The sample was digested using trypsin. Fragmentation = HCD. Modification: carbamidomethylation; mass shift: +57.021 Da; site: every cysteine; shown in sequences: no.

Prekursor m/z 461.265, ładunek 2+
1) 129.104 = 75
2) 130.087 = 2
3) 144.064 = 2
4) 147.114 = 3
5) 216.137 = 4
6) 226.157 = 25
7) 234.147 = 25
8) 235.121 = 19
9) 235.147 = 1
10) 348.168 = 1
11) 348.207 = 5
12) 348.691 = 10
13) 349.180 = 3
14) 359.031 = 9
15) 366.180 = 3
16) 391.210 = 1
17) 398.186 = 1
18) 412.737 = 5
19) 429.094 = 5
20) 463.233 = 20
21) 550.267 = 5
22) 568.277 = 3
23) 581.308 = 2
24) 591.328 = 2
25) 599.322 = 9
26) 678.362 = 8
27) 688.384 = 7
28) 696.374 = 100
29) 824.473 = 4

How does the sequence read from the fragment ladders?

With a charge of 2+, the precursor at m/z 461.265 amounts to 920.515 Da as a neutral molecule.

Take water plus a proton (19.018) as the start and read the y series from the C-terminus:
y1 147.114: +128.096 = K
y2 234.147: +87.033 = S
y? 599.322: +365.175 = residues not identified by this step
y? 696.374: +97.052 = P
y? 824.473: +128.099 = K
From the last y ion to the intact peptide (MH+): 97.05 = P

b ions in order from the N-terminus, measured from a proton (1.007):
b2 226.157: +225.150 = a gap that may be K + P (this step gives no order)
b? 688.384: +462.227 = residues not identified by this step
From the last b ion to the whole peptide (MH+, less water): 215.13 = a gap that may be K + S (this step gives no order)

Combined: PKP[gap 365.175]SK. These steps give only the mass of each gap.

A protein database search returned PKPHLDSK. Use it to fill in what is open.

- HLD: calculated 365.170, observed 365.175
Total: 920.508 Da calculated, 920.515 Da from the precursor.

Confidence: 99%
Interpreted peaks: y1+ at 147.11; y2+ at 234.15; y5+ at 599.32; y6+ at 696.37; y6++ at 348.69; y7+ at 824.47; y7++ at 412.74; b2+ at 226.16; b6+ at 688.38; y1-H2O+ at 129.10; y1-NH3+ at 130.09; y2-H2O+ at 216.14; y5-H2O+ at 581.31; y6-H2O+ at 678.36; internal PH at 235.12; internal PHL at 348.21; internal HLD at 366.18; internal PHLD at 463.23; internal PHLDS at 550.27